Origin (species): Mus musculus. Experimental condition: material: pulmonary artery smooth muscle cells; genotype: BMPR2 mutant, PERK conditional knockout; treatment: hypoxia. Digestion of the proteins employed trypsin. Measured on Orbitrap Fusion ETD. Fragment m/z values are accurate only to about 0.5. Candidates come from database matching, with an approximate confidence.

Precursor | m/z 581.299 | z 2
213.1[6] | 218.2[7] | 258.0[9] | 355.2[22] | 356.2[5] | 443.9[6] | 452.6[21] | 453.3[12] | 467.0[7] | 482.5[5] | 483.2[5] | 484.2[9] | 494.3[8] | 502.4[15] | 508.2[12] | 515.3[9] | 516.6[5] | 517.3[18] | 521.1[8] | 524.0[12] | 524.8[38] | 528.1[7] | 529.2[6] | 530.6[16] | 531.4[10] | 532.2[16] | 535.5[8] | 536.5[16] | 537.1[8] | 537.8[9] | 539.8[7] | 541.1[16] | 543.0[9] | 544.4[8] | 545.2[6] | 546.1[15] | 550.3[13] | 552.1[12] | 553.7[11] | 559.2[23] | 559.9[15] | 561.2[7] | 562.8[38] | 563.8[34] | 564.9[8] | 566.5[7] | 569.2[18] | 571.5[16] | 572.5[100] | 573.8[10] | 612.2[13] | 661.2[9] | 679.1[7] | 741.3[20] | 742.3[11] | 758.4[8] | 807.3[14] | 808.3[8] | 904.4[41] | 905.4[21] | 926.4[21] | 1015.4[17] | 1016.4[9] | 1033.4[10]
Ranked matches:
* TGVYEEKHAK (secure, 99%)
Elemental formula: C51H80N14O17 | Intensity explained: 46% | Backbone bonds with an ion: 9 of 9 | Species: Mus musculus | Measured neutral mass: 1160.583 Da
Labelled peaks:
y2 +AK 218.2
y3 +H 355.2
y4 +K 483.2
y5 +E 612.2
y6 +E 741.3
y7 +Y 904.4
y7 2+ 452.6
y8 2+ +V 502.4
y9 2+ +G 530.6
b3 +TGV 258.0
b5 +YE 550.3
b6 +E 679.1
b7 +K 807.3
b9 +HA 1015.4
b5-H2O 532.2
b6-H2O 661.2
b8-H2O 926.4
precursor-H2O 2+ 572.5
y3 13C 356.2
y6 13C 742.3
b7 13C 808.3
y7 13C 905.4
b9 13C 1016.4